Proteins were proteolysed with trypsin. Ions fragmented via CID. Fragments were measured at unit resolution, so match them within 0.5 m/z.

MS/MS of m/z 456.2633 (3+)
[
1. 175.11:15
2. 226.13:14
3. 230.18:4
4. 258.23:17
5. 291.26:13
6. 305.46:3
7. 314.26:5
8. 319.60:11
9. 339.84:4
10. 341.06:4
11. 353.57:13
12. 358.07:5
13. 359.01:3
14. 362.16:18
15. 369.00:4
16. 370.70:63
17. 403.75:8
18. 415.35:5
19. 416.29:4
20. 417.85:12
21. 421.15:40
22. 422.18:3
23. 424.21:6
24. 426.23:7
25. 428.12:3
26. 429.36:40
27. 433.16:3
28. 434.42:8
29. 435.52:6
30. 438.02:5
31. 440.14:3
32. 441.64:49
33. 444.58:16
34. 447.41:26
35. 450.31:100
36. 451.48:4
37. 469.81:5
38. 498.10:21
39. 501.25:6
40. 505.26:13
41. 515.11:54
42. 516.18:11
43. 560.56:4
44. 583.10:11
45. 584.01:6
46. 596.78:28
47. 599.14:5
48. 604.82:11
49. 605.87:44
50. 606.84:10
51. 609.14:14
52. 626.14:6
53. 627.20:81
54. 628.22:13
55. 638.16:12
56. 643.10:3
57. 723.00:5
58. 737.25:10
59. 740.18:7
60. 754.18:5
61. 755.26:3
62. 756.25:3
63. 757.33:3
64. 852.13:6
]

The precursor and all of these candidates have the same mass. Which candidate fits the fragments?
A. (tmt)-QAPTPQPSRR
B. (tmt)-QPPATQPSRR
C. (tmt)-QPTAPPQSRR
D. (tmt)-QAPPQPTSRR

A, i.e. (tmt)-QAPTPQPSRR.

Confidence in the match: 0.99
Peak annotations: 175.11: y1 | 515.11: y4 | 258.23: y4^2 | 643.10: y5 | 740.18: y6 | 370.70: y6^2 | 421.15: y7^2 | 469.81: y8^2 | 505.26: y9^2 | 358.07: b1 | 429.36: b2 | 627.20: b4 | 596.78: b9^2 | 609.14: b4-H2O | 353.57: b5-H2O^2 | 417.85: b6-H2O^2 or y3 | 498.10: a3 or y4-NH3 | 450.31: p-H2O^3 | 516.18: y4 13C | 628.22: b4 13C